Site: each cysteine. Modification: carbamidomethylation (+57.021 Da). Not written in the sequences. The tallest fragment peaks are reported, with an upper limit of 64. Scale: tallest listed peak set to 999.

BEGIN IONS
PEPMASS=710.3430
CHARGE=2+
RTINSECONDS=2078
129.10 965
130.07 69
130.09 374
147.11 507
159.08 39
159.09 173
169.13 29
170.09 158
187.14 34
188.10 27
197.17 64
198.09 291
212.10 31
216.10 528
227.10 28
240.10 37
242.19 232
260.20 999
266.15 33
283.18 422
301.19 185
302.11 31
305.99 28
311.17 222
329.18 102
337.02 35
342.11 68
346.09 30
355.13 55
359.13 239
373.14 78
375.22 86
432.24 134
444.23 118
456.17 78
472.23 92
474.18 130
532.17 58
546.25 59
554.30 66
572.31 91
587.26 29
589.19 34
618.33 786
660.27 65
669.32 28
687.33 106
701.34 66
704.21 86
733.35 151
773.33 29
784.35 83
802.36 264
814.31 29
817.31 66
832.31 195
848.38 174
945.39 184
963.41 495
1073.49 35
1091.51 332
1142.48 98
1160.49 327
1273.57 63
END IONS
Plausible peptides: {"GGTLKDDDWGN(deam)IK": "99%"}
Modified residues: deamidation on N11 | Elemental formula: C61H94N16O23 | Share of listed intensity explained: 81% | Cleavages seen: 10 of 12 | Organism: Homo sapiens | Observed mass: 1418.671 Da | Order taken from the database: G1-T3
Fragment matches:
mz,ion
147.11,y1 +K
260.20,y2 +I
375.22,y3 +N(deam)
432.24,y4 +G
618.33,y5 +W
733.35,y6 +D
848.38,y7 +D
963.41,y8 +D
1091.51,y9 +K
546.25,y9++
216.10,b3 +GGT
329.18,b4 +L
572.31,b6 +KD
687.33,b7 +D
802.36,b8 +D
1160.49,b11 +WGN(deam)
1273.57,b12 +I
129.10,y1-H2O
130.09,y1-NH3
242.19,y2-H2O
945.39,y8-H2O
1073.49,y9-H2O
198.09,b3-H2O
311.17,b4-H2O
554.30,b6-H2O
669.32,b7-H2O
784.35,b8-H2O
1142.48,b11-H2O
188.10,a3
301.19,a4
701.34,prec-H2O++
159.08,internal-GT
302.11,internal-DW
346.09,internal-DDD
359.13,internal-DWG
474.18,internal-KDDD
532.17,internal-DDDW
159.09,immonium W

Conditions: Sample organism: Homo sapiens. Protein cleavage by trypsin. Precursor fragmentation: HCD.